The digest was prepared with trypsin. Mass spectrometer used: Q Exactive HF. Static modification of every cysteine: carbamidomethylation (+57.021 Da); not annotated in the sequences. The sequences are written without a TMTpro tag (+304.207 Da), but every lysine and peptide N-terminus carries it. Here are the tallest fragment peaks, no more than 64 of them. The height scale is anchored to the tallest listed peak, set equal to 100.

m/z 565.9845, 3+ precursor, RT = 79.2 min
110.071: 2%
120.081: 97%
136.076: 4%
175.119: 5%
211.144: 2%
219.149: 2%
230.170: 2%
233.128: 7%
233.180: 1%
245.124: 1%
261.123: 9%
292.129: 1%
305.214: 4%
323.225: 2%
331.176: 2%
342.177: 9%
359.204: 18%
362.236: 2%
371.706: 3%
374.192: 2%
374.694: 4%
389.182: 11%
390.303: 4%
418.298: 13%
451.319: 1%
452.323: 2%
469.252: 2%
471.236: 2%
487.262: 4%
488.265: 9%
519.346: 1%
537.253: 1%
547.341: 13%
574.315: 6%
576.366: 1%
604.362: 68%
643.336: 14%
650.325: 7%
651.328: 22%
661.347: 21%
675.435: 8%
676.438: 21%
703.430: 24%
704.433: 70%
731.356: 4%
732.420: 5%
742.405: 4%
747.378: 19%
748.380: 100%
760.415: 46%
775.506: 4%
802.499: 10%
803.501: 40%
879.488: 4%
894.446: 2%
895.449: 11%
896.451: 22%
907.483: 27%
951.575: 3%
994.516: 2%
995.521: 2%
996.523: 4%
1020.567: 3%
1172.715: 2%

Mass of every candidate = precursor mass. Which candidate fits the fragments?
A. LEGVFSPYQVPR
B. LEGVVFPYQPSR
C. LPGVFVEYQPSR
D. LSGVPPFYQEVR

Option B.

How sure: firm, 99%
Labelled peaks:
ion	m/z
y(1)	175.119
y(3)	359.204
y(4)	487.262
y(5)	650.325
y(6)	747.378
y(6)^2+	374.192
y(7)	894.446
b(1)	418.298
b(2)	547.341
b(3)	604.362
b(4)	703.430
b(5)	802.499
y(2)-17	245.124
y(3)-17	342.177
y(4)-18	469.252
a(1)	390.303
a(2)	519.346
a(3)	576.366
a(4)	675.435
int(PYQ)	389.182
imm F	120.081
imm Y	136.076
intact tag	305.214